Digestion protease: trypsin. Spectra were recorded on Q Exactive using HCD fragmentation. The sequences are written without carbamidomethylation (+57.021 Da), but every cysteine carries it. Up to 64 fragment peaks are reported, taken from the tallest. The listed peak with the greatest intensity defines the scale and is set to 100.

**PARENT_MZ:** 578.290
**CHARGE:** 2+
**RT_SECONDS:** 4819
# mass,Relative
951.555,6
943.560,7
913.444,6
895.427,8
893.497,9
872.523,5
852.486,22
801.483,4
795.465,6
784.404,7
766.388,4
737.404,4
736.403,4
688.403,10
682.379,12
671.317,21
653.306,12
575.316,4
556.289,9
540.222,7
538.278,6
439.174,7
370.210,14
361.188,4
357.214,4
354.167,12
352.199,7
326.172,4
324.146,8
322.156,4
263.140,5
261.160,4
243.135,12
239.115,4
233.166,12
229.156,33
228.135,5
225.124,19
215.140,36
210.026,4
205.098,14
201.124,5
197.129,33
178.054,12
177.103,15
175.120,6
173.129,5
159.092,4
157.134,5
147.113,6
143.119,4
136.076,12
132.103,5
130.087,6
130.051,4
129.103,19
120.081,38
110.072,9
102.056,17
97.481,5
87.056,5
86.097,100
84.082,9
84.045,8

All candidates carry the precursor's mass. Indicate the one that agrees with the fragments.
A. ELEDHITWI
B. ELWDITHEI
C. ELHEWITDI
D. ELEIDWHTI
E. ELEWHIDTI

D

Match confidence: firm
Matched peaks:
84.045	imm(E-H2O)
86.097	imm(L/I)
102.056	a1
110.072	imm(H)
132.103	y1
159.092	imm(W)
215.140	a2
225.124	b2-H2O
239.115	internal HT
243.135	b2
324.146	internal WH
352.199	y3-H2O
354.167	b3-H2O
370.210	y3
439.174	internal DWH
538.278	y4-H2O
540.222	internal DWHT
556.289	y4
653.306	y5-H2O
671.317	y5
766.388	y6-H2O
784.404	y6
895.427	y7-H2O
913.444	y7